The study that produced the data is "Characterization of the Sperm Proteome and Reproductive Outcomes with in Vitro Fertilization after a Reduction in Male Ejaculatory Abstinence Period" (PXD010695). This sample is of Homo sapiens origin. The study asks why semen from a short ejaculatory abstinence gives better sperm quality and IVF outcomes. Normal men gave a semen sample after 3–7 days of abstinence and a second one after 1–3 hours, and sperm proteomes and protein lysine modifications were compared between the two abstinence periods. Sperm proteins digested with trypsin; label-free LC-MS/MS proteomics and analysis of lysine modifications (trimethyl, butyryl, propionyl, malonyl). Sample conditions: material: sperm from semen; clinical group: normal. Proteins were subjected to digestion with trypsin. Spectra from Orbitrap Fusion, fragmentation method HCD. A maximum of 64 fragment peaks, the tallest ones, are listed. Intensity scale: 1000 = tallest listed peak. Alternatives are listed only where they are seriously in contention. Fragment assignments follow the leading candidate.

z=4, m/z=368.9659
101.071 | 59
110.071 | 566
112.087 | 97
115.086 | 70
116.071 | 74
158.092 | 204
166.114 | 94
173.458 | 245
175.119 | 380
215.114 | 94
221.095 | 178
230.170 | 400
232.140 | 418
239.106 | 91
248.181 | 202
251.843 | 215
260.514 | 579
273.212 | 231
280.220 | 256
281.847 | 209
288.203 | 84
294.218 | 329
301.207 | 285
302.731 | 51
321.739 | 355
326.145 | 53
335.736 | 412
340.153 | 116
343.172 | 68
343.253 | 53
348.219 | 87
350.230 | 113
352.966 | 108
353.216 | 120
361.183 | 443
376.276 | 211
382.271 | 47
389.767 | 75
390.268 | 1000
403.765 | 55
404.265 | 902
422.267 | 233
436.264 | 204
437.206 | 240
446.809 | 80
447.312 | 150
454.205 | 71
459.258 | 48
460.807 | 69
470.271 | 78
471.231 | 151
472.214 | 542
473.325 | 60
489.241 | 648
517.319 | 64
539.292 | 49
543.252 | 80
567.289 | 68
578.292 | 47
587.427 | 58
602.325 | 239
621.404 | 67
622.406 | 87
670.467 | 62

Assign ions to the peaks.
mz,ion
101.071,immonium Q
110.071,immonium H
112.087,immonium R-NH3
158.092,y1-NH3
175.119,y1
215.114,y2-NH3
230.170,cleaved tag
232.140,y2
294.218,b1(2+)
343.172,y3-H2O
352.966,parent-CH4SO(4+)
353.216,parent-CH4SO(4+)+i
361.183,y3
436.264,b3(2+)
471.231,y4-H2O
472.214,y4-NH3
489.241,y4
587.427,b1
602.325,y5
670.467,b2-CH4SO

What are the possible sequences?
- (tmt)-K(tmt)M(ox)HLQEGR (confident, 99%)

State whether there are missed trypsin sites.
Yes, 1: after K1.